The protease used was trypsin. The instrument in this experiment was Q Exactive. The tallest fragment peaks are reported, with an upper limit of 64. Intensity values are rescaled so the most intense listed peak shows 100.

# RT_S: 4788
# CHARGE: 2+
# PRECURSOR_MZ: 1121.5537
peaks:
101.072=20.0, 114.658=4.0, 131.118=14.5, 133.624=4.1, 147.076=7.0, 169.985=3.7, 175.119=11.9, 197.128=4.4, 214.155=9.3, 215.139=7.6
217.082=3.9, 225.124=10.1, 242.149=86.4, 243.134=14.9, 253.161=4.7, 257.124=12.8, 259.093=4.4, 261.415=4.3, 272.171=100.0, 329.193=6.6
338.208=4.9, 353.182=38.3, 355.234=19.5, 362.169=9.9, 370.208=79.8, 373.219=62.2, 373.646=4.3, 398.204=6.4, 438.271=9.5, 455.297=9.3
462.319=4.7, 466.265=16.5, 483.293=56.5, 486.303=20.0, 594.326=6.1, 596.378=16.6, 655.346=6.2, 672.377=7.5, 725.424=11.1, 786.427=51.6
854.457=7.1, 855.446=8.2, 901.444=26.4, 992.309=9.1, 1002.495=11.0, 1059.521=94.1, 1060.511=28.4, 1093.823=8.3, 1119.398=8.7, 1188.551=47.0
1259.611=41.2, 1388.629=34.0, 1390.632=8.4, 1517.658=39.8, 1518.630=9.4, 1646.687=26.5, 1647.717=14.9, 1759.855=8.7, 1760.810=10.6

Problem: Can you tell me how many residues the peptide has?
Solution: It contains 19 residues.

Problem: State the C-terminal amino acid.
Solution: R, arginine.

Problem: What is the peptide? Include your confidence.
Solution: LQQLLEEEAEGTDNWLTPR - 99%

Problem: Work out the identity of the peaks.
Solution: immonium Q 101.072; y1+ 175.119; LT-H2O internal 197.128; a2+ 214.155; LT internal 215.139; TD internal 217.082; b2-NH3+ 225.124; b2+ 242.149; LE internal 243.134; QQ internal 257.124; EE internal 259.093; y2+ 272.171; b3-NH3+ 353.182; QLL internal 355.234; b3+ 370.208; y3+ 373.219; a4+ 455.297; b4-NH3+ 466.265; b4+ 483.293; y4+ 486.303; b5+ 596.378; y5-NH3+ 655.346; y5+ 672.377; b6+ 725.424; y6+ 786.427; b7+ 854.457; y7+ 901.444; y8+ 1002.495; y9+ 1059.521; y10+ 1188.551; y11+ 1259.611; y12+ 1388.629; y13+ 1517.658